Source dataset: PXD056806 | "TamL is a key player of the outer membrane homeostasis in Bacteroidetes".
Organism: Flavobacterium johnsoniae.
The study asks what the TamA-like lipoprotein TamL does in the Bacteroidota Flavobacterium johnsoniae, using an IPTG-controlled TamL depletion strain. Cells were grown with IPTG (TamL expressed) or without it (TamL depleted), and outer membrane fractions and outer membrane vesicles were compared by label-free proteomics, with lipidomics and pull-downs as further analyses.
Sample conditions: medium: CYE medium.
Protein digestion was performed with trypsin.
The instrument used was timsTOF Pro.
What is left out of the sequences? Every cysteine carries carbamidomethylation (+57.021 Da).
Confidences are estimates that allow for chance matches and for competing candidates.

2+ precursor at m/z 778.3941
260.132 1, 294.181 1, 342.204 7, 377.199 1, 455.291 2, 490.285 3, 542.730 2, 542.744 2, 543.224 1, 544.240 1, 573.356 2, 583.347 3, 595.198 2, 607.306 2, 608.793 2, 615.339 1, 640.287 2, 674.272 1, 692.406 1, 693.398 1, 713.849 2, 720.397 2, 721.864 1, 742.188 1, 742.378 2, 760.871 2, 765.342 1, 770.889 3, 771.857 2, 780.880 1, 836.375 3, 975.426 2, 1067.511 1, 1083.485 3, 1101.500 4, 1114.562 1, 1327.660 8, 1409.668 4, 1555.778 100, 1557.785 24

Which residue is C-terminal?
Lysine, i.e. K.

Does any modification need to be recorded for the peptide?
No modification to report.

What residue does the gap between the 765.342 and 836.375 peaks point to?
Gap of 71.033 observed, consistent with residue mass 71.037 for alanine (A).

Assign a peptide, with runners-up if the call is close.
IDLIQHACDITEK (high)

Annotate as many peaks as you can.
* 342.204 = b_3
* 377.199 = y_3
* 455.291 = b_4
* 490.285 = y_4
* 542.744 = y_9-NH3^2
* 583.347 = b_5
* 692.406 = a_6
* 720.397 = b_6
* 721.864 = y_12^2
* 765.342 = y_6
* 836.375 = y_7
* 1083.485 = y_9-H2O
* 1101.500 = y_9
* 1327.660 = y_11
* 1409.668 = b_12
* 1555.778 = parent

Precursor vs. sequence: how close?
Error in ppm: +1.6 (calculated m/z 778.3929).

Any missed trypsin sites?
It has none.